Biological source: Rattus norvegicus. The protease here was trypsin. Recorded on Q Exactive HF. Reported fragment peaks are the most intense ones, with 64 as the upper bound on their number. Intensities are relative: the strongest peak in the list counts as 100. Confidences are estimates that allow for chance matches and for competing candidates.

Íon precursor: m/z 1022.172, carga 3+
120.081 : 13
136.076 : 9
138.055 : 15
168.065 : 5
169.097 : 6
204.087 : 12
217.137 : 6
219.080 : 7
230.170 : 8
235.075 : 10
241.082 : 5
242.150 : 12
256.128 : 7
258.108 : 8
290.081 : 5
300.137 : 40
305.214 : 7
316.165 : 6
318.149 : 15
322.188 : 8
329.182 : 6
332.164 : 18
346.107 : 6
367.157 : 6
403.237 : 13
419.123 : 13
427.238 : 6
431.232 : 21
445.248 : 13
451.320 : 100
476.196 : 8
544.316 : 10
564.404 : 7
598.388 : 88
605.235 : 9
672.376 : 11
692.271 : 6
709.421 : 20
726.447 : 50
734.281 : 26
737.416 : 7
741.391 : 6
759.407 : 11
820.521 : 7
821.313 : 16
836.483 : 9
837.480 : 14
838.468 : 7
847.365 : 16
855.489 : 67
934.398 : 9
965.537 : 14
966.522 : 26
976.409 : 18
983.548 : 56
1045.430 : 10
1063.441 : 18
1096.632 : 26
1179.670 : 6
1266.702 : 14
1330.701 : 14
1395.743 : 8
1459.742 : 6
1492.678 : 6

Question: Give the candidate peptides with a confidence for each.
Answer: VSMILQSPAFC(cam)EELESM(ox)IQEQFK(tmtpro)
Probability: 99%

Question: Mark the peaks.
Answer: 451.320: y1; 598.388: y2; 726.447: y3; 855.489: y4; 983.548: y5; 1096.632: y6; 1330.701: y8; 1459.742: y9; 318.149: b3; 431.232: b4; 544.316: b5; 672.376: b6; 759.407: b7; 1492.678: b13; 709.421: y3-17; 837.480: y4-18; 838.468: y4-17; 965.537: y5-18; 966.522: y5-17; 1179.670: y7-64; 1266.702: y8-64; 1395.743: y9-64; 169.097: b2-18; 300.137: b3-18; 741.391: b7-18; 403.237: a4; 219.080: int SM; 235.075: int SM(ox); 242.150: int LQ; 256.128: int SPA; 258.108: int QE; 290.081: int C(cam)E; 316.165: int PAF; 329.182: int LQS; 332.164: int SMI; 419.123: int C(cam)EE; 445.248: int SMIL; 476.196: int PAFC(cam); 605.235: int PAFC(cam)E; 734.281: int PAFC(cam)EE; 120.081: imm(F); 305.214: intact tag

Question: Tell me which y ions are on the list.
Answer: y1, y2, y3, y4, y5, y6, y8 and y9.

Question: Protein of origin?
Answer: Alpha-adducin (Add1, Q63028), residues 58 to 80.

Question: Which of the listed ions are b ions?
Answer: b3, b4, b5, b6, b7 and b13.